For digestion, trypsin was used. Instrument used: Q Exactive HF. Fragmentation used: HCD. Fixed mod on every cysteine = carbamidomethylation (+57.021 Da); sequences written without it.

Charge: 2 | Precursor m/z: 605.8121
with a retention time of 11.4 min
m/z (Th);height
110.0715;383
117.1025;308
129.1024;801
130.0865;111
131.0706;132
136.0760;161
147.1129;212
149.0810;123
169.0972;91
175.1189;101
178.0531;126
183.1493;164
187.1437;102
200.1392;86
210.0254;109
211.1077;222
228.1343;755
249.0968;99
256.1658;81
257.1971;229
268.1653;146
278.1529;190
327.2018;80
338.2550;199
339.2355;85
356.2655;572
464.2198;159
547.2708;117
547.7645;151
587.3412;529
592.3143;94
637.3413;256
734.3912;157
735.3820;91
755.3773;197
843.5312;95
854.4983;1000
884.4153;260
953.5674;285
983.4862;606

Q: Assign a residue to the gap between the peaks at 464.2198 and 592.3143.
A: The spacing of 128.0945 matches lysine (K), whose residue mass is 128.0950.

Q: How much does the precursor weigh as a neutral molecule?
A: The calculation (m/z − 1.00728) × 2 returns 1209.610 Da.

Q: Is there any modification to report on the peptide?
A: No modification to report.

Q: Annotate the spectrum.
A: 129.1024 is y1-18; 228.1343 is b2; 983.4862 is y8; 884.4153 is y7; 211.1077 is b2-17; 147.1129 is y1; 755.3773 is y6; 278.1529 is y2; 136.0760 is imm Y; 464.2198 is y4; 547.7645 is y9-17^2+; 547.2708 is y9-18^2+; 130.0865 is y1-17; 592.3143 is y5; 200.1392 is a2; 327.2018 is b3

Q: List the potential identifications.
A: VQVEYKGEMK, probability 0.99

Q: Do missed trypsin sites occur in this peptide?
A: 1, after K6.